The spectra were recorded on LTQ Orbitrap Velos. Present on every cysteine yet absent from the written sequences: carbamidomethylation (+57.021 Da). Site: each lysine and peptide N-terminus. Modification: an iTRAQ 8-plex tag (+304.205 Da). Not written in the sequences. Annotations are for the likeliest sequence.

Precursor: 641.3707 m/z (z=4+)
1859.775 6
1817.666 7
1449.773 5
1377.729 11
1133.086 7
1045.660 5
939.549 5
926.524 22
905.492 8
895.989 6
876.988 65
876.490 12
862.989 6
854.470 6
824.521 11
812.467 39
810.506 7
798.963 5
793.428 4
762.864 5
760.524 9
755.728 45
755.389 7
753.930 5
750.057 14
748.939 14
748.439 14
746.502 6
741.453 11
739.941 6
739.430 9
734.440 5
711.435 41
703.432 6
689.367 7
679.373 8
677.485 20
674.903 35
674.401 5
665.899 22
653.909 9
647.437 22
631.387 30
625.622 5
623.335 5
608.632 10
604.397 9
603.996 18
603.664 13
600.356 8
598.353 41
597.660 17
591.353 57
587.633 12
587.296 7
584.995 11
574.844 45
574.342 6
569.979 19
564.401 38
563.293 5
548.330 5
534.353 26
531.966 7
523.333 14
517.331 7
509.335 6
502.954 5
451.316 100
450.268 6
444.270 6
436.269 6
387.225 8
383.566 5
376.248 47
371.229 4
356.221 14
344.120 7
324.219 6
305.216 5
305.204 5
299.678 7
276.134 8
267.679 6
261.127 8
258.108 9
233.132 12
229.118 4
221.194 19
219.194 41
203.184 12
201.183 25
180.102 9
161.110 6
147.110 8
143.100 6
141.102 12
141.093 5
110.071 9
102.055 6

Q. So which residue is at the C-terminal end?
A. Lysine, symbol K.

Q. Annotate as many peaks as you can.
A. [(451.316, "y1"), (876.988, "b10++"), (376.248, "b1"), (574.844, "b5++"), (711.435, "y3"), (598.353, "y2"), (812.467, "b9++"), (674.903, "b7++"), (631.387, "b6++"), (534.353, "y2-CH4SO"), (647.437, "y3-CH4SO"), (665.899, "b7-H2O++"), (926.524, "b11++"), (748.939, "b8++ isotope"), (356.221, "y3++"), (748.439, "b8++"), (739.430, "b8-H2O++"), (810.506, "y4"), (299.678, "y2++"), (517.331, "b4++"), (267.679, "y2-CH4SO++"), (102.055, "immonium E"), (739.941, "b8-H2O++ isotope"), (324.219, "y3-CH4SO++"), (746.502, "y4-CH4SO"), (305.216, "tag ion"), (939.549, "y5")]

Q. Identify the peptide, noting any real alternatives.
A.
  APQKDLSFQEVLM(+15.99)K (99%)

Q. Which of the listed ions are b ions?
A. b1, b4, b5, b6, b7, b8, b9, b10 and b11.

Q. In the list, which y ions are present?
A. y1, y2, y3, y4 and y5.

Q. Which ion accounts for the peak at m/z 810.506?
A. Identity of m/z 810.506: y4 - the last 4 residues (VLMK), charge 1+.